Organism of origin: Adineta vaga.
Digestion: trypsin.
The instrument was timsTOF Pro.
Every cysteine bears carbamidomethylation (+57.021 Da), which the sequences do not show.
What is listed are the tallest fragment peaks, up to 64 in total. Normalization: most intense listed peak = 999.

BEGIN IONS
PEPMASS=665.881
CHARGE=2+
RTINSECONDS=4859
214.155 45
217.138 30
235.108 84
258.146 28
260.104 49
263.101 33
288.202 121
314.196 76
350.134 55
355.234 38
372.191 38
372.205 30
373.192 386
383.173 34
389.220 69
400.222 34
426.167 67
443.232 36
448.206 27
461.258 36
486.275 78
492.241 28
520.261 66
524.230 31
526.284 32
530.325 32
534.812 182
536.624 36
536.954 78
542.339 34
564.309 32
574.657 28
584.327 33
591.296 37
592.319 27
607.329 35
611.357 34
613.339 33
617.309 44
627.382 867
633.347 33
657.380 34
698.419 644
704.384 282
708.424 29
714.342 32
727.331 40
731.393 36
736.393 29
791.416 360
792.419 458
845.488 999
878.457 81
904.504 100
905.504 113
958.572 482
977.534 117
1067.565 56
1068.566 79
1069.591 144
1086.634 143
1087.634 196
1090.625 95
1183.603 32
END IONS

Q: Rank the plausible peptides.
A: LMQLFAPIEIR
Confidence: very strong, 99%

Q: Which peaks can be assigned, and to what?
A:
| m/z | ion |
|---|---|
| 288.202 | y2 |
| 530.325 | y4 |
| 627.382 | y5 |
| 314.196 | y5^2+ |
| 698.419 | y6 |
| 845.488 | y7 |
| 958.572 | y8 |
| 1086.634 | y9 |
| 373.192 | b3 |
| 486.275 | b4 |
| 633.347 | b5 |
| 704.384 | b6 |
| 400.222 | y3-17 |
| 1069.591 | y9-17 |
| 534.812 | y9-18^2+ |
| 217.138 | a2 |
| 260.104 | int(MQ) |
| 389.220 | int(QLF) |
| 520.261 | int(MQLF) |

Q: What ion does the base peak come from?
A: The signal at m/z 845.488 corresponds to y7, namely the last 7 residues (FAPIEIR), charge 1+.

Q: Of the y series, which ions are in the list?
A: y2, y4, y5, y6, y7, y8 and y9.

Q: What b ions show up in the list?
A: b3, b4, b5 and b6.